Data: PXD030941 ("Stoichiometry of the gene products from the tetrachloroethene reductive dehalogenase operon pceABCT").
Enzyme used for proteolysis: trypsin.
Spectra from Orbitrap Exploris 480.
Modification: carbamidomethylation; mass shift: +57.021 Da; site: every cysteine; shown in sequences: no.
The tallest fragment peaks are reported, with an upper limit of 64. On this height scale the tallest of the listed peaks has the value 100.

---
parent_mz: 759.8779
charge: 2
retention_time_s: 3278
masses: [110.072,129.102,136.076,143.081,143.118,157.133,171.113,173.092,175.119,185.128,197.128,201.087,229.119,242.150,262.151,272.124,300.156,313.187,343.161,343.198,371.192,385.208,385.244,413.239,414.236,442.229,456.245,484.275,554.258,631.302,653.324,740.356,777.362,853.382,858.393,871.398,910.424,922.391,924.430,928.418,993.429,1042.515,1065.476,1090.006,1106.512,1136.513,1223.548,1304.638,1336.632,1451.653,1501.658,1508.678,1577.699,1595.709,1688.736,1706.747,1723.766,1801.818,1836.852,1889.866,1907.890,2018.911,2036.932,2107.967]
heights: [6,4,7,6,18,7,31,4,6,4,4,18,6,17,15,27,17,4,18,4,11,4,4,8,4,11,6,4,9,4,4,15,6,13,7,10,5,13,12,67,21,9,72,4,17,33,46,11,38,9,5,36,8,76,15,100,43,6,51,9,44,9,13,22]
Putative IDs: {"IDAIIAGM[+15.9949]SPTEER": "90%"}
Molecular formula: C63H107N17O24S
Monoisotopic mass: 1517.7396 Da
Matched intensity: 10%
Bonds covered: 7 of 13
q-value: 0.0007
Ion assignments:
175.12: y1
631.30: y5
922.39: y8
993.43: y9
1106.51: y10
229.12: b2
300.16: b3
413.24: b4
858.39: y8-CH4SO
1042.52: y10-CH4SO
385.24: a4
Probably mixed in: VAAEAIQSGDLSAHGMSVYESR, 3+, precursor 760.03. Ions: b2 171.11, b3 242.15, y2 262.15, b4 371.19, b5 442.23, y4 554.26, y5 653.32, y6 740.36, y7 871.40, y8 928.42, y9 1065.48, y10 1136.51, y11 1223.55, y12 1336.63, y13 1451.65, y14 1508.68, y15 1595.71, y16 1723.77, y17 1836.85, y18 1907.89, y19 2036.93, y20 2107.97